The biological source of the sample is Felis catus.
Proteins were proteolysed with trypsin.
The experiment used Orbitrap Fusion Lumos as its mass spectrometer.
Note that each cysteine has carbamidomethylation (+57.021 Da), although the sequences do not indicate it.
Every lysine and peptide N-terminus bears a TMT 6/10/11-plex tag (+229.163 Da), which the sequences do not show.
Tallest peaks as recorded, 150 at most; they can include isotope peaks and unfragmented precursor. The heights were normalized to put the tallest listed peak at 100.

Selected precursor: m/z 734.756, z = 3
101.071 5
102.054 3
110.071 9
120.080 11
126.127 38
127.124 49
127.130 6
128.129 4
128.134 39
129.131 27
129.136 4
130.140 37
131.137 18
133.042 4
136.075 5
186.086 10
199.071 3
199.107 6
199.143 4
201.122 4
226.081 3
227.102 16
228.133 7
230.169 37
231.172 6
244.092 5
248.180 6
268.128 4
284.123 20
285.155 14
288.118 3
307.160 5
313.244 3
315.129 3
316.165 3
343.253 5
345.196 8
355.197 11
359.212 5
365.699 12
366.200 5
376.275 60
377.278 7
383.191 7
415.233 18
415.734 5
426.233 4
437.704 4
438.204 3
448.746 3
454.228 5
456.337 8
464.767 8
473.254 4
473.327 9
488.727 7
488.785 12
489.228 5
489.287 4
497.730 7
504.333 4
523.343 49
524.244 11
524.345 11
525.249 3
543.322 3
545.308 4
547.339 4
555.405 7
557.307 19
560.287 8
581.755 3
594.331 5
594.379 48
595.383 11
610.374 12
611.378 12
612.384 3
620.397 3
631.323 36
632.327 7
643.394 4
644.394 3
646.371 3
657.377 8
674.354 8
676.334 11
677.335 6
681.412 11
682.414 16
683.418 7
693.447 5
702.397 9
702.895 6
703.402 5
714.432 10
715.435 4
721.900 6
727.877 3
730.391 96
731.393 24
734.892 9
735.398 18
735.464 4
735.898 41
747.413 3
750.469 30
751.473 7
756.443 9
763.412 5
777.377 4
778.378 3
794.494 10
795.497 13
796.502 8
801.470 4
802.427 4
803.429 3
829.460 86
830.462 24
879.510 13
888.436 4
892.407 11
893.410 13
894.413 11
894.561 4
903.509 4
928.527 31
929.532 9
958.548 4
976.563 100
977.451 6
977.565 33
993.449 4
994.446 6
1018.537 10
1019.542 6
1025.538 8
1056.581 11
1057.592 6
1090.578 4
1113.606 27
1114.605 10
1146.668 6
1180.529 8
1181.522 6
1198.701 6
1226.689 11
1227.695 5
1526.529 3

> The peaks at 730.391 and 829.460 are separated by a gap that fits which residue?
Measured gap 99.069 versus residue mass 99.068: a match to valine (V).

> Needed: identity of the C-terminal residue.
Lysine, i.e. K.

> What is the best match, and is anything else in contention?
DQSAVVVQGLPEGVAFK
Certainty: 99%

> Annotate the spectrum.
  376.28 y1
  523.34 y2
  594.38 y3
  693.45 y4
  750.47 y5
  879.51 y6
  976.56 y7
  488.79 y7^2
  1146.67 y9
  345.20 b1
  473.25 b2
  560.29 b3
  631.32 b4
  730.39 b5
  829.46 b6
  928.53 b7
  1056.58 b8
  1113.61 b9
  1226.69 b10
  958.55 y7-H2O
  702.40 a5
  801.47 a6
  1198.70 a10
  186.09 QG internal
  199.11 PE-CO internal
  199.14 VV internal
  227.10 PE internal
  228.13 VQ internal
  284.12 PEG internal
  285.16 VQG internal
  383.19 PEGV internal
  454.23 PEGVA internal
  101.07 imm Q
  102.05 imm E
  120.08 imm F
  230.17 tag ion
  126.13 reporter ion
  127.12 reporter ion
  127.13 reporter ion
  128.13 reporter ion
  128.13 reporter ion
  129.13 reporter ion
  129.14 reporter ion
  130.14 reporter ion
  131.14 reporter ion
  231.17 tag ion+i
  377.28 y1+i
  489.29 y7^2+i
  524.35 y2+i
  595.38 y3+i
  632.33 b4+i
  703.40 a5+i
  731.39 b5+i
  751.47 y5+i
  830.46 b6+i
  929.53 b7+i
  977.57 y7+i
  1057.59 b8+i
  1114.61 b9+i
  1227.70 b10+i

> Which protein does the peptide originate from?
General transcription factor IIi (GTF2I, A0ABI7YDT9), residues 144 to 160.